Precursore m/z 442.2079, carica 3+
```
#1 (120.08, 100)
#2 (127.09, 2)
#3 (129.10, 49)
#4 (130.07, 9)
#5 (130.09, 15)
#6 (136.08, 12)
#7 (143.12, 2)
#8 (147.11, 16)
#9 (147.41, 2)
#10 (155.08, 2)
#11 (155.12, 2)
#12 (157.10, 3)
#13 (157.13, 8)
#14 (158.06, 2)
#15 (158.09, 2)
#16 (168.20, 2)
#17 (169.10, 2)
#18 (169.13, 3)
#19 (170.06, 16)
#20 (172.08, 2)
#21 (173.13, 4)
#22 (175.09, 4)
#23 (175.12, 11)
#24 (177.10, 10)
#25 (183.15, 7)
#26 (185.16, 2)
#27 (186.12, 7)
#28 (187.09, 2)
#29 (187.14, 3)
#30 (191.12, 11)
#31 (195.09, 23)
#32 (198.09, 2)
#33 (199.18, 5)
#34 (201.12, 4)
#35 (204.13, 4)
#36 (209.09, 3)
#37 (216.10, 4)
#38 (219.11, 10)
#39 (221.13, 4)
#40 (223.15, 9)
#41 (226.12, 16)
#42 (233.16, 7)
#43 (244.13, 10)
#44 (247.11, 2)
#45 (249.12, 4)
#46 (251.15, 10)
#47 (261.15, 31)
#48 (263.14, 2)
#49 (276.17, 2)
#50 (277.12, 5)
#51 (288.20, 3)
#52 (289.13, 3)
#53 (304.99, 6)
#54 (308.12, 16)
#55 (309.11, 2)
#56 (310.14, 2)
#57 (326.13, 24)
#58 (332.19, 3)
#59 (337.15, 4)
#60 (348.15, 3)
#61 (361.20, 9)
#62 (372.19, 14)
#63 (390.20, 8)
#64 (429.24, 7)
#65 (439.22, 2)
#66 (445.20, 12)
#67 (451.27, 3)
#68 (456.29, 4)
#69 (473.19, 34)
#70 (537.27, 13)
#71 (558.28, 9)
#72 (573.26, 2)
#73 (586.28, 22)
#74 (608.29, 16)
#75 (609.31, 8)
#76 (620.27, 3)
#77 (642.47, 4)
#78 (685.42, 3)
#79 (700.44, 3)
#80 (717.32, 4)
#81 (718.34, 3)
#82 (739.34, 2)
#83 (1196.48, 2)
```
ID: HGMFLMAFENK
Probability correct: 99%
Share of listed intensity explained: 63%
Bond coverage: 9 of 10
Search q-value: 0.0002
Protein match: Guanine nucleotide-binding protein subunit alpha-12 (Gna12, P27600)
Location: 125-135
Taxon: Mus musculus
Residues the ladder does not order: H1-G2
Matched peaks: immonium F at 120.08 | y1-H2O at 129.10 | y1-NH3 at 130.09 | y1 at 147.11 | y3-NH3^2 at 187.09 | internal AF-CO at 191.12 | b2 at 195.09 | internal AF at 219.11 | y2-NH3 at 244.13 | internal FE-CO at 249.12 | y2 at 261.15 | internal FE at 277.12 | b3-H2O at 308.12 | b3 at 326.13 | internal AFE at 348.15 | y3-H2O at 372.19 | y3 at 390.20 | a4 at 445.20 | b4 at 473.19 | y4 at 537.27 | a5 at 558.28 | b5 at 586.28 | y5 at 608.29 | b6 at 717.32 | y6 at 739.34

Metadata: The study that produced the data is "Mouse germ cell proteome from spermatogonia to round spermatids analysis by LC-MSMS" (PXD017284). The sample is from Mus musculus. The protease here was trypsin. MS2 spectra: HCD, acquired on Q Exactive HF.